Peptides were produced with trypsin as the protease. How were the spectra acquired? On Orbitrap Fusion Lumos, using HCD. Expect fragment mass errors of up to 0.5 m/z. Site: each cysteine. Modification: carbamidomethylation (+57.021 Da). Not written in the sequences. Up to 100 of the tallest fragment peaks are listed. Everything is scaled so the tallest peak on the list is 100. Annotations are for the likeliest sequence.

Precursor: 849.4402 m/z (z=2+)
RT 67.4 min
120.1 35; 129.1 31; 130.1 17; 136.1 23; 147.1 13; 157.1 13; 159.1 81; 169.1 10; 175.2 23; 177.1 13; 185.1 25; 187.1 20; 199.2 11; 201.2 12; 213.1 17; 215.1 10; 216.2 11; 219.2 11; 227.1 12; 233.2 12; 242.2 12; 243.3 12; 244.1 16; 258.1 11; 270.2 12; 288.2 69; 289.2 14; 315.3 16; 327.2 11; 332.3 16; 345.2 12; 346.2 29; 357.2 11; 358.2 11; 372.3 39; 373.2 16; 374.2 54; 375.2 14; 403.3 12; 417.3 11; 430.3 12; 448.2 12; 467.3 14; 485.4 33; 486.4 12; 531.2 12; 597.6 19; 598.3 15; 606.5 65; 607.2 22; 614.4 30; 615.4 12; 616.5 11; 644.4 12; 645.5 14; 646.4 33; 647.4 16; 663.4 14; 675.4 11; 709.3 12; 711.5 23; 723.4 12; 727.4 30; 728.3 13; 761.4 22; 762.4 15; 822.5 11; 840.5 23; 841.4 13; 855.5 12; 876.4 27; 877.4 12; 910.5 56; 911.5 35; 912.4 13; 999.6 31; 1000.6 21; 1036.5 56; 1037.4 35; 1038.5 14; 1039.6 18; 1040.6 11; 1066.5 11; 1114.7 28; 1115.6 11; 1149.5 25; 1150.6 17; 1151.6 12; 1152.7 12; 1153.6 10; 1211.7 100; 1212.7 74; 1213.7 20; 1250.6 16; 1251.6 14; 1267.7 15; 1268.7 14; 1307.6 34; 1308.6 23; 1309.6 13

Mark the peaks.
y1-H2O (129.1), Imm-Y (136.1), y1 (147.1), y2-NH3 (201.2), b2-NH3 (258.1), y3 (315.3), a3 (346.2), b3-NH3 (357.2), y4 (372.3), b3 (374.2), b3+i (375.2), y5 (485.4), y5+i (486.4), y12^2 (606.5), y6 (614.4), y6+i (615.4), y7 (727.4), y7+i (728.3), parent-H2O^2 (840.5), y8 (855.5), y10 (999.6), y10+i (1000.6), b10-H2O (1066.5), y11 (1114.7), y11+i (1115.6), y12 (1211.7), y12+i (1212.7)

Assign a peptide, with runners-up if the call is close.
[Gln->pyro-Glu]-QYVLPDGSQIEIGPAK (99%)

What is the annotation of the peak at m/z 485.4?
m/z 485.4 corresponds to y5, i.e. the last 5 residues (IGPAK), charge 1+.